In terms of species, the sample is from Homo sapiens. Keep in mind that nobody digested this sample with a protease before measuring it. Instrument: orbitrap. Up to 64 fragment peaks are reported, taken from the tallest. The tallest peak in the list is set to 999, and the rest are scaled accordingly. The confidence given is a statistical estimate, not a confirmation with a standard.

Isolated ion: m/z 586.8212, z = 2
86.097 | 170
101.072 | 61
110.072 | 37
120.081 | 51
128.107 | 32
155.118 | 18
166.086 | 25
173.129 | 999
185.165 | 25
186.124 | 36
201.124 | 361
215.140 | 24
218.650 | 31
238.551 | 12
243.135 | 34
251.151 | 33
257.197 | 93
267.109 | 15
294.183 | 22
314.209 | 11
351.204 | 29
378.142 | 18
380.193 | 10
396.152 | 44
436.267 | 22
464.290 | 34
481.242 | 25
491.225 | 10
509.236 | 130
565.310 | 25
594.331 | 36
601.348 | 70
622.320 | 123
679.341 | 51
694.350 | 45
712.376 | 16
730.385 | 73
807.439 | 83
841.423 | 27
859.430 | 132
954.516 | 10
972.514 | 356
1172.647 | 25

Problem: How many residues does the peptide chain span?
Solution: It contains 10 residues.

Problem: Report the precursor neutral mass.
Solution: 1171.628 Da [(m/z − 1.00728) × 2].

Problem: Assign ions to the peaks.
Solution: 166.086 -> y1 +F | 294.183 -> y2 +K | 351.204 -> y3 +G | 464.290 -> y4 +L | 601.348 -> y5 +H | 730.385 -> y6 +E | 859.430 -> y7 +E | 972.514 -> y8 +I | 201.124 -> b2 +TV | 314.209 -> b3 +I | 712.376 -> y6-H2O | 841.423 -> y7-H2O | 954.516 -> y8-H2O | 173.129 -> a2 | 186.124 -> int GK | 215.140 -> int IE-CO | 243.135 -> int IE | 251.151 -> int HL | 267.109 -> int EH | 378.142 -> int EEH-H2O | 380.193 -> int EHL | 396.152 -> int EEH | 436.267 -> int HLGK | 509.236 -> int IEEH | 86.097 -> imm. L/I | 110.072 -> imm. H | 120.081 -> imm. F

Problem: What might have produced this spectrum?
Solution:
1) TVIEEHLGKF [0.99]

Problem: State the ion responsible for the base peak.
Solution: The peak at m/z 173.129 is the ion a2, which here means the first 2 residues (TV), charge 1+, minus CO.